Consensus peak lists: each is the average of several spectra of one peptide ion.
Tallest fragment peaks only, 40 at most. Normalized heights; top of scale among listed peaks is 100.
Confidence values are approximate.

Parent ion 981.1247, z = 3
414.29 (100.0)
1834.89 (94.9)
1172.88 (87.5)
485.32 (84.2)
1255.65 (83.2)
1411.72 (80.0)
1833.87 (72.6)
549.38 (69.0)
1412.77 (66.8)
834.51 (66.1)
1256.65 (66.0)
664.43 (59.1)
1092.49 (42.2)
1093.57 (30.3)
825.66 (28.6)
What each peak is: 414.29 (b4), 485.32 (b5), 549.38 (y4), 664.43 (y5), 825.66 (y14++), 834.51 (y7), 1092.49 (y9), 1093.57 (y9 isotope), 1172.88 (y20++), 1255.65 (y10), 1256.65 (y10 isotope), 1411.72 (y12), 1412.77 (y12 isotope), 1833.87 (y16), 1834.89 (y16 isotope)
Putative IDs:
1. DNLAALM(ox)VTYPSTHGVYEEGIDEIC(cam)K [good]
Chemical formula: C127H197N31O45S2 | Residues the ladder does not order: D1-A4, M7-Y10, P11-S12, T13-H14, G15-V16, G20-I21, E23-K26

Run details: The sample derives from Zea mays. Precursor fragmentation: HCD. MS2 resolution: low (0.5 m/z tolerance).